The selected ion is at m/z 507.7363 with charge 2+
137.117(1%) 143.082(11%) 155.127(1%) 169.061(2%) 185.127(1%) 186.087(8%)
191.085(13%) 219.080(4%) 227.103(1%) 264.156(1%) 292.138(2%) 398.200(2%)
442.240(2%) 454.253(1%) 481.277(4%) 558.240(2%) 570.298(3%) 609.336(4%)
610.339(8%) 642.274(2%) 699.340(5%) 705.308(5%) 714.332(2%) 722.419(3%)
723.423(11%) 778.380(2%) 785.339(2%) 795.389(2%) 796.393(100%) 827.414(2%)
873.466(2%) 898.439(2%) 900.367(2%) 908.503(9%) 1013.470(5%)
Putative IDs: {"SMPEQTGEK[Label:13C(6)15N(2)]": 0.99}
Modifications: a heavy SILAC label on K9; Chemical formula: C34[13C]6H67N9[15N]2O17S; Theoretical neutral mass: 1013.4579 Da; Precursor error: +0.1 ppm; Intensity explained: 59%; Cleavages seen: 5 of 8; From protein: Large ribosomal subunit protein eL30 (RPL30, P62888); Taxon: Homo sapiens; Order taken from the database: S1-M2, T6-E8
Fragment ions:
155.127: y1 +K[Label:13C(6)15N(2)]
442.240: y4 +TGE
570.298: y5 +Q
699.340: y6 +E
796.393: y7 +P
219.080: b2 +SM
137.117: y1-18
778.380: y7-18
191.085: a2
227.103: int PE
642.274: int PEQTGE

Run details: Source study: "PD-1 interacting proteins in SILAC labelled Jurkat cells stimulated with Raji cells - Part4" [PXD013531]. The sample material stems from Homo sapiens. Sample conditions: strain: Jurkat T cells with heavy-labelled Raji B cells; material: PD-1-OST affinity-purified complexes from cell lysate; extract: Strep-Tactin affinity purification. The protein sample was treated with trypsin for digestion. What were the spectra measured on? Orbitrap Fusion Lumos. Fragment m/z values are singly charged equivalents where a charge could be assigned, and as recorded otherwise.